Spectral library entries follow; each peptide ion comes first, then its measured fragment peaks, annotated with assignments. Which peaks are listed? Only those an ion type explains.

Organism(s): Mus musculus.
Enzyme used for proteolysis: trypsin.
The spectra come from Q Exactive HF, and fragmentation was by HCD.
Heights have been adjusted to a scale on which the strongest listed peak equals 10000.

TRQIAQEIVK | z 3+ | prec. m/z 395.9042
101.071 : 413 "imm Q" / 102.055 : 575 "imm E" / 129.102 : 10000 "y1-H2O+" / 130.087 : 2439 "y1-NH3+" / 147.113 : 2910 "y1+"
246.181 : 596 "y2+" / 386.214 : 1367 "b3+" / 471.304 : 471 "a4+" / 499.300 : 1059 "b4+" / 570.334 : 456 "b5+"
599.341 : 613 "y5-NH3+" / 616.369 : 490 "y5+"
Est. probability: 0.99

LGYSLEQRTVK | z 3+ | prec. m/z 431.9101
102.055 : 2258 "imm E" / 129.102 : 10000 "y1-H2O+" / 130.087 : 6140 "y1-NH3+" / 136.076 : 8773 "imm Y" / 147.113 : 9477 "y1+"
171.113 : 1652 "b2+" / 480.781 : 3481 "y8++" / 553.794 : 1583 "y9-NH3++" / 562.313 : 1579 "y9++" / 590.819 : 4600 "y10++"
631.399 : 2096 "y5+" / 760.442 : 2428 "y6+" / 873.517 : 1723 "y7+" / 960.548 : 3452 "y8+"
Est. probability: 0.99

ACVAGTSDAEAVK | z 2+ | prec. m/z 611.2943
102.055 : 721 "imm E" / 129.102 : 2875 "y1-H2O+" / 130.087 : 2631 "y1-NH3+" / 143.118 : 1441 "internal VA-CO" / 147.059 : 783 "a2+"
147.113 : 2883 "y1+" / 171.113 : 1658 "internal VA" / 175.054 : 1763 "b2+" / 246.127 : 1024 "a3+" / 274.122 : 6871 "b3+"
317.220 : 1039 "y3+" / 345.159 : 1206 "b4+" / 430.212 : 937 "y9-H2O++" / 465.732 : 1327 "y10-H2O++" / 515.269 : 727 "y11-H2O++"
517.297 : 1176 "y5+" / 719.357 : 2207 "y7+" / 820.406 : 2797 "y8+" / 859.416 : 1508 "y9-H2O+" / 877.427 : 10000 "y9+"
930.455 : 1779 "y10-H2O+" / 948.465 : 7682 "y10+"
Est. probability: 0.99

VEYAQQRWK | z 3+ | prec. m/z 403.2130
101.071 : 2607 "imm Q" / 102.055 : 6445 "imm E" / 129.102 : 7798 "y1-H2O+" / 130.086 : 3364 "y1-NH3+" / 136.076 : 10000 "imm Y"
147.113 : 5752 "y1+" / 201.123 : 8169 "a2+" / 207.113 : 3469 "internal YA-CO" / 229.119 : 2605 "b2+" / 235.108 : 1307 "internal YA"
265.118 : 4126 "internal EY-CO" / 293.114 : 1251 "internal EY" / 364.697 : 2013 "y5-NH3++" / 408.728 : 5693 "y6++" / 489.291 : 1176 "y3+"
490.259 : 7847 "y7++" / 545.776 : 4226 "y8-H2O++" / 554.782 : 3704 "y8++" / 617.352 : 4460 "y4+" / 728.385 : 2092 "y5-NH3+"
745.411 : 5405 "y5+" / 799.425 : 1603 "y6-NH3+" / 816.449 : 7280 "y6+"
Est. probability: 0.99